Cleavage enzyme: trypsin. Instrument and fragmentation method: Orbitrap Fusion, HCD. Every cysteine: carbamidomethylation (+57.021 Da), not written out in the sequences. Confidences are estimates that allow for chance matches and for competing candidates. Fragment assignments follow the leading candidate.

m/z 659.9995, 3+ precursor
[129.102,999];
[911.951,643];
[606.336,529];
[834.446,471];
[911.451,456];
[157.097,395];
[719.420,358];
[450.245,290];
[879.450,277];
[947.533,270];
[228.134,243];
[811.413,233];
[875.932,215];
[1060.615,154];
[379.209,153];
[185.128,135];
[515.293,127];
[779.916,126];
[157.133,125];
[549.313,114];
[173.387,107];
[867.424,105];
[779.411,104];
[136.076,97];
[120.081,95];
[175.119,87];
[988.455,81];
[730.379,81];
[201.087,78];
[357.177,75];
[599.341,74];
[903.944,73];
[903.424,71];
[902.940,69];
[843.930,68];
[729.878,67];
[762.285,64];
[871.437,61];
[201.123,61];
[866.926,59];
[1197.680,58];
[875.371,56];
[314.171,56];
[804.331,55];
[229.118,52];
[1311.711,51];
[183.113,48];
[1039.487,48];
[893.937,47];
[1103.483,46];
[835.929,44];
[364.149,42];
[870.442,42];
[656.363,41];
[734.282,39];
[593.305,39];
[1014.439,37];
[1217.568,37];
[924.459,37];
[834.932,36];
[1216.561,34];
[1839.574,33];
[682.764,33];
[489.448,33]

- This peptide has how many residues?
  17 residues long.

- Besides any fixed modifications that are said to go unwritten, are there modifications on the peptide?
  Reportable modification: yes; carbamylation on the N-terminus and oxidation on M5.

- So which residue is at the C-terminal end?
  R = arginine.

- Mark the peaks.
  175.119 -> y1 +R | 379.209 -> y3 +GF | 450.245 -> y4 +A | 549.313 -> y5 +V | 606.336 -> y6 +G | 719.420 -> y7 +I | 834.446 -> y8 +D | 947.533 -> y9 +I | 1060.615 -> y10 +L | 1197.680 -> y11 +H | 599.341 -> y11^2+ | 1311.711 -> y12 +N | 656.363 -> y12^2+ | 729.878 -> y13^2+ +M(ox) | 811.413 -> y14^2+ +Y | 875.932 -> y15^2+ +E | 911.451 -> y16^2+ +A | 157.097 -> b1 +(carb)-I | 228.134 -> b2 +A | 357.177 -> b3 +E | 779.411 -> y14-CH4SO^2+ | 843.930 -> y15-CH4SO^2+ | 866.926 -> y15-H2O^2+ | 867.424 -> y15-NH3^2+ | 879.450 -> y16-CH4SO^2+ | 902.940 -> y16-NH3^2+ | 1014.439 -> b8-NH3 | 129.102 -> a1 | 201.087 -> int. AE | 201.123 -> int. ID-CO | 229.118 -> int. ID | 364.149 -> int. AEY | 120.081 -> F immonium | 136.076 -> Y immonium | 730.379 -> y13^2+ iso1 | 779.916 -> y14-CH4SO^2+ iso1 | 911.951 -> y16^2+ iso1

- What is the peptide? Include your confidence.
  (carb)-IAEYM(ox)NHLIDIGVAGFR [high]

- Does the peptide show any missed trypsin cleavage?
  No missed sites.